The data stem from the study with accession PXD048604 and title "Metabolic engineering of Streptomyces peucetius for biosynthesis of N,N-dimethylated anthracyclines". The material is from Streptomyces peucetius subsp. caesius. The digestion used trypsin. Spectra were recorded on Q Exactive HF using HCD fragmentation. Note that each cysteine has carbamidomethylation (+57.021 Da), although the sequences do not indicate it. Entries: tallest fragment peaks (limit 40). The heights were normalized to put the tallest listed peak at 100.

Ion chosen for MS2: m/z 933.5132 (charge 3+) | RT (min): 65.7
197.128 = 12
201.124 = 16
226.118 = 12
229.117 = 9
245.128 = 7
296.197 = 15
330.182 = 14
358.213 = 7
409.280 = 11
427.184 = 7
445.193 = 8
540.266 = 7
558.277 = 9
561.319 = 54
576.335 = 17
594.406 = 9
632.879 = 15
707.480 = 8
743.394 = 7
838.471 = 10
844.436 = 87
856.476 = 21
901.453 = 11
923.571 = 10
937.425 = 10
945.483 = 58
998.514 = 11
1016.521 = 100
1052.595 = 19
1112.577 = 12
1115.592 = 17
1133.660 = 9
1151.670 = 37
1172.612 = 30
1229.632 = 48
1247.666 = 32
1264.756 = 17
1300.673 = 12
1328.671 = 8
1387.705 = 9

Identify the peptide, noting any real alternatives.
EVSELGKLPVVLFSAGGVATPADAALMR
Probability correct: 0.99

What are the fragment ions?
y5 561.319
y8 844.436
y9 945.483
y10 1016.521
y11 1115.592
y12 1172.612
y13 1229.632
y14 1300.673
y15 1387.705
b2 229.117
b4 445.193
b5 558.277
b7 743.394
b8 856.476
b10 1052.595
b11 1151.670
b11^2+ 576.335
b12 1264.756
b12^2+ 632.879
y10-H2O 998.514
b4-H2O 427.184
b5-H2O 540.266
b8-H2O 838.471
b11-H2O 1133.660
a2 201.124
int(PV) 197.128
int(PVV) 296.197
int(LPVV) 409.280

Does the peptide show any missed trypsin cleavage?
Yes: after K7 (1 in all).